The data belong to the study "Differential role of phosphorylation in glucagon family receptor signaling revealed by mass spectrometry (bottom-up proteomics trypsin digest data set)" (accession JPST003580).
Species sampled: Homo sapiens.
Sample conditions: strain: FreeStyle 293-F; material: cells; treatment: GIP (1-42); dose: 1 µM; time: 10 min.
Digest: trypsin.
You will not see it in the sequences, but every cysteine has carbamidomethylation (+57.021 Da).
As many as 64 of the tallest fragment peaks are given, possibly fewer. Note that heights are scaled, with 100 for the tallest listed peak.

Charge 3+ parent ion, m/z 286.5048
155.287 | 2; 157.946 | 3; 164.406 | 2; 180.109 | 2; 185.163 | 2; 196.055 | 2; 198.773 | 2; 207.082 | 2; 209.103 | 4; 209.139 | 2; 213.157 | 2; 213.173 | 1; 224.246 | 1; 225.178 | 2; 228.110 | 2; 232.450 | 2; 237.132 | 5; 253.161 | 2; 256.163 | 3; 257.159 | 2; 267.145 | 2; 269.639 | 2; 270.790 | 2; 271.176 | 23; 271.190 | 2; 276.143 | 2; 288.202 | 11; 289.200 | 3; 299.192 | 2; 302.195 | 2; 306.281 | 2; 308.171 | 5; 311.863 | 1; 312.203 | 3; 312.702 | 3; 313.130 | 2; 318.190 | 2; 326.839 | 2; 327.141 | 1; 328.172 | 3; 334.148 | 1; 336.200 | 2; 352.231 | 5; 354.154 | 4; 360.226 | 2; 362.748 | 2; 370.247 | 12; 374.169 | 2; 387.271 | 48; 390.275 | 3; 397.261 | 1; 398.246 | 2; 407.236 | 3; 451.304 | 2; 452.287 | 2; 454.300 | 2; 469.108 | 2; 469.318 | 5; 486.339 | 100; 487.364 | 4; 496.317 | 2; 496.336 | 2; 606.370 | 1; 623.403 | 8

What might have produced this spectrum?
YAHVVLR (0.99)

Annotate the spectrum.
209.103 internal AH; 209.139 internal HV-28; 237.132 internal HV; 271.176 y_2-17; 288.202 y_2; 308.171 internal AHV; 312.203 y_5^2; 336.200 internal HVV; 354.154 b_3-18; 370.247 y_3-17; 387.271 y_3; 407.236 internal AHVV; 486.339 y_4; 606.370 y_5-17; 623.403 y_5

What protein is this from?
Small ribosomal subunit protein uS13 (RPS18, P62269), residues 40 to 46.